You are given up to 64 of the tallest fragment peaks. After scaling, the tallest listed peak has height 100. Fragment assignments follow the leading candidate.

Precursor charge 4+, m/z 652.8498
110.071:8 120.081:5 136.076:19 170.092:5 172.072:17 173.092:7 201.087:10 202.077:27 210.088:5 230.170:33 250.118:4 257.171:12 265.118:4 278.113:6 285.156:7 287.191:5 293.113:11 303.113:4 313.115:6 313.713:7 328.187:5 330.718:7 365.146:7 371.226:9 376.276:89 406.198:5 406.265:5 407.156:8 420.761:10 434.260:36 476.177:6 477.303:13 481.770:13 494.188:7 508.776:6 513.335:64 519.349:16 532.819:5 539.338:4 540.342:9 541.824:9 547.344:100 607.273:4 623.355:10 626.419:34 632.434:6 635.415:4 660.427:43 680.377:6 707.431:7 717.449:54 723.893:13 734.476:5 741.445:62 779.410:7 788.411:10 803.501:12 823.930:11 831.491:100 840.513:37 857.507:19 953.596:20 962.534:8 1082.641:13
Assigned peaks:
m/z 376.276: y1 +K[TMT6plex]
m/z 513.335: y2 +H
m/z 257.171: y2^2+
m/z 626.419: y3 +L
m/z 313.713: y3^2+
m/z 741.445: y4 +D
m/z 371.226: y4^2+
m/z 840.513: y5 +V
m/z 420.761: y5^2+
m/z 953.596: y6 +L
m/z 477.303: y6^2+
m/z 1082.641: y7 +E
m/z 541.824: y7^2+
m/z 623.355: y8^2+ +Y
m/z 680.377: y9^2+ +N
m/z 723.893: y10^2+ +S
m/z 788.411: y11^2+ +E
m/z 823.930: y12^2+ +A
m/z 287.191: b1 +[TMT6plex]-G
m/z 434.260: b2 +F
m/z 547.344: b3 +I
m/z 660.427: b4 +I
m/z 717.449: b5 +G
m/z 831.491: b6 +N
m/z 962.534: b7 +M
m/z 532.819: y7-H2O^2+
m/z 779.410: y11-H2O^2+
m/z 406.265: a2
m/z 519.349: a3
m/z 632.434: a4
m/z 803.501: a6
m/z 172.072: int. GN
m/z 173.092: int. AE-CO
m/z 201.087: int. AE
m/z 250.118: int. NY-CO
m/z 265.118: int. YE-CO
m/z 278.113: int. NY
m/z 285.156: int. IGN
m/z 293.113: int. YE
m/z 303.113: int. GNM
m/z 328.187: int. LVD
m/z 365.146: int. SNY
m/z 406.198: int. YEL
m/z 407.156: int. NYE
m/z 494.188: int. ESNY
m/z 110.071: H immonium
m/z 120.081: F immonium
m/z 136.076: Y immonium
m/z 230.170: intact tag
Possible sequences:
1. [TMT6plex]-GFIIGNMAESNYELVDLHK[TMT6plex] (near certain)
PTMs: a TMT 6/10/11-plex tag on the N-terminus and a TMT 6/10/11-plex tag on K19 | Calculated monoisotopic mass: 2607.3773 Da | Explained intensity: 89% | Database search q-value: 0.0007 | Protein: Isoleucine--tRNA ligase (ileS, A0A411DNW4)

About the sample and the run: Taxonomy: Chryseobacterium sp. P567. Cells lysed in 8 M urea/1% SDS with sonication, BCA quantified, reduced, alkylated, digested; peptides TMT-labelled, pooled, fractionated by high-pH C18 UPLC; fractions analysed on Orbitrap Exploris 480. The sample: strain: WX1; material: cells; time: 24 h; medium: doxycycline degradation medium. The protease used was trypsin. Which instrument and fragmentation? Orbitrap Exploris 480 and HCD.